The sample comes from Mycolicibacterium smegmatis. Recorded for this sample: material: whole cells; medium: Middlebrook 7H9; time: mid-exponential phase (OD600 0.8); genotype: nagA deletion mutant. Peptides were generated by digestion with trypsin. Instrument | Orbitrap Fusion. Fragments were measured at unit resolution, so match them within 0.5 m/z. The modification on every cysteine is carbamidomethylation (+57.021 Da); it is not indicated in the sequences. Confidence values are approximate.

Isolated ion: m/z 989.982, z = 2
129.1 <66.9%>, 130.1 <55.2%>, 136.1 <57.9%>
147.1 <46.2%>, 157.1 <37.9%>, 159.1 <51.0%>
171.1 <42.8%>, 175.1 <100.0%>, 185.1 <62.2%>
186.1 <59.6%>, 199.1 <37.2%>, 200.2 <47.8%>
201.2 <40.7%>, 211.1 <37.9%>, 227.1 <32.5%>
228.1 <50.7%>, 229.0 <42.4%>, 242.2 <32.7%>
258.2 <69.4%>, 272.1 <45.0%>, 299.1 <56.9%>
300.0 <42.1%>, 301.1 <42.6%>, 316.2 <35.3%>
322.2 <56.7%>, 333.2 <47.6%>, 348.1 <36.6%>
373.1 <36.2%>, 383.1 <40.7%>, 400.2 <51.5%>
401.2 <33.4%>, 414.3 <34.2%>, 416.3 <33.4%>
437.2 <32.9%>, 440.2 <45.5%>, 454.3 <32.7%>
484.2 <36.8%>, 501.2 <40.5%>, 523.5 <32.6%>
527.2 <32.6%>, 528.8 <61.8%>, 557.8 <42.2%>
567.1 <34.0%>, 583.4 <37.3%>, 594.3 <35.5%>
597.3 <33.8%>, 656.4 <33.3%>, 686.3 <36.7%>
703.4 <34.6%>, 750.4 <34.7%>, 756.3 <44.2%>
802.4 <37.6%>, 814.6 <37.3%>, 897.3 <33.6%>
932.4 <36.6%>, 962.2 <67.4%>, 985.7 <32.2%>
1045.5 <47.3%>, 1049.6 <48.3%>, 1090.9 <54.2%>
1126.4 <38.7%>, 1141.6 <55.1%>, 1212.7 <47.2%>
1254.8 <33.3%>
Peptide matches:
1. VQGDVGM(+15.99)AGVAIDSILDM(+15.99)R [very likely]
Molecular formula: C81H139N23O30S2; Matched intensity: 22%; Observed mass: 1977.949 Da
Fragment annotation: 157.1 (y1-H2O); 175.1 (y1); 200.2 (a2); 211.1 (b2-NH3); 228.1 (b2); 322.2 (y2); 383.1 (b4-NH3); 400.2 (b4); 437.2 (y3); 686.3 (b7-NH3); 750.4 (y6); 756.3 (b8-H2O); 1049.6 (y9)